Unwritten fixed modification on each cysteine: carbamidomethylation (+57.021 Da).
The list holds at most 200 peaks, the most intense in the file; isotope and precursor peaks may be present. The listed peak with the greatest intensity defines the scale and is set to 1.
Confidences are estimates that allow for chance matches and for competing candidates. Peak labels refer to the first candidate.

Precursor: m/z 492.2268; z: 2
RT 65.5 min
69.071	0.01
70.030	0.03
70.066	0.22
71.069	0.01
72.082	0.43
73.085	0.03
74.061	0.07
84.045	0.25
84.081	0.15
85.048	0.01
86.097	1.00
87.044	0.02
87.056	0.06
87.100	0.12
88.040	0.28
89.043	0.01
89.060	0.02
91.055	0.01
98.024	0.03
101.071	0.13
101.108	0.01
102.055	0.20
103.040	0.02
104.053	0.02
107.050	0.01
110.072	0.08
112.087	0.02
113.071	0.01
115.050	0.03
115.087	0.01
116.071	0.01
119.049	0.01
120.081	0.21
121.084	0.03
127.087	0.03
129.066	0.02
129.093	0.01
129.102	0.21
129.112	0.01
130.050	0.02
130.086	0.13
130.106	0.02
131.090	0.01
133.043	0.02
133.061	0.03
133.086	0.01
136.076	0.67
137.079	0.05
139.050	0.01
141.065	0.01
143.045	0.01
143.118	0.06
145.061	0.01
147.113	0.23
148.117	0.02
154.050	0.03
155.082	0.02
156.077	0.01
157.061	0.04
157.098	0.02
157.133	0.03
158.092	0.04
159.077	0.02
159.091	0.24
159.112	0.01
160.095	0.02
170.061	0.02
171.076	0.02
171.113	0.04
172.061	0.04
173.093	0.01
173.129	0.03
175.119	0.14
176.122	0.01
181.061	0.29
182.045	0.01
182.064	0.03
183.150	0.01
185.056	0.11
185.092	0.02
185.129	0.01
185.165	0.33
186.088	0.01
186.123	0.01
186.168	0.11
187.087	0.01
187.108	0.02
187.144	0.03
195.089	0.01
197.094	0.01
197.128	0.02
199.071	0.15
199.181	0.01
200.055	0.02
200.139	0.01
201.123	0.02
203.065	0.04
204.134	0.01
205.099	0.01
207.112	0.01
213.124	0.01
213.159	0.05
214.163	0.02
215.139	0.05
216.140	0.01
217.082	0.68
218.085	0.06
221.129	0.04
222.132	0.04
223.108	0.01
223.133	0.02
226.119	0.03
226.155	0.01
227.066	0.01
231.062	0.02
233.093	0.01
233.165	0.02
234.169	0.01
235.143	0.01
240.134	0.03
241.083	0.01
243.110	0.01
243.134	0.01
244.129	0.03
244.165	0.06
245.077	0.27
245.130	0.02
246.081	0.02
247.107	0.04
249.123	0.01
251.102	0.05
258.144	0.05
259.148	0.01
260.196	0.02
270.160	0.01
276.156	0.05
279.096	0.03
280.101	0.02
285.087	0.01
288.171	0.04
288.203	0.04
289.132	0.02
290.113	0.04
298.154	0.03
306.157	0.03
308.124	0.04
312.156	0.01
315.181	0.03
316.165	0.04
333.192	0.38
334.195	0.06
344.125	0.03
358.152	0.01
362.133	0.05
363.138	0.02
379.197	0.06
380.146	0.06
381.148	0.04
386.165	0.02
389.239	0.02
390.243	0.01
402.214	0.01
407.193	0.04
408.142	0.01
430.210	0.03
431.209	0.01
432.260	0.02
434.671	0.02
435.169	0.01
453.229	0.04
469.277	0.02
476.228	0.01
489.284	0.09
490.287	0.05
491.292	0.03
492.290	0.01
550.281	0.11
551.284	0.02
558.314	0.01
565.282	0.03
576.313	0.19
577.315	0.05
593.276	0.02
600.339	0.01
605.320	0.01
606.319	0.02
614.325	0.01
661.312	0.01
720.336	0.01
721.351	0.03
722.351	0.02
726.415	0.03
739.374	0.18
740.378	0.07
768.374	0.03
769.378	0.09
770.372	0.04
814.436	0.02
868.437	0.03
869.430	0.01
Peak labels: 147.113 = y(1), 333.192 = y(2), 432.260 = y(3), 489.284 = y(4), 576.313 = y(5), 739.374 = y(6), 245.077 = b(2), 408.142 = b(3), 129.102 = y(1)-H2O, 130.086 = y(1)-NH3, 315.181 = y(2)-H2O, 316.165 = y(2)-NH3, 227.066 = b(2)-H2O, 88.040 = a(1), 217.082 = a(2), 380.146 = a(3), 226.119 = int(SGV-H2O), 244.129 = int(SGV), 290.113 = int(YSG-H2O), 308.124 = int(YSG), 407.193 = int(YSGV), 430.210 = int(SGVW), 72.082 = imm. V, 84.045 = imm. E-H2O, 84.081 = imm. K-NH3, 101.108 = imm. K, 102.055 = imm. E, 136.076 = imm. Y, 159.091 = imm. W, 73.085 = imm. V M+1, 85.048 = imm. E-H2O M+1, 89.043 = a(1) M+1, 131.090 = y(1)-NH3 M+1, 137.079 = imm. Y M+1, 148.117 = y(1) M+1, 160.095 = imm. W M+1, 218.085 = a(2) M+1, 246.081 = b(2) M+1, 334.195 = y(2) M+1, 490.287 = y(4) M+1, 577.315 = y(5) M+1, 740.378 = y(6) M+1
Interpretation: DEYSGVWK [99%]
Calculated mass: 982.4396 Da
Error: -0.6 ppm
Explained intensity: 47%
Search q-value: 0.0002
Protein's organism: Glycine max

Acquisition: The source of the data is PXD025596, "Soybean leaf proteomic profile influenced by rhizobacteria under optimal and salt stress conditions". Sample species: Glycine max. Soybean seeds were inoculated with the rhizobacteria Rhizobium sp. SL42, Hydrogenophaga sp. SL48, or both, with or without Bradyrhizobium japonicum, and grown under optimal or 150 mM NaCl conditions. Leaf proteomes were compared between inoculated and control plants to study growth promotion and salt stress responses. Sample details: material: leaf; setting: growth chamber, vermiculite; time: 28 days after planting. The peptides result from digestion with trypsin. The measurements were made on Q Exactive HF.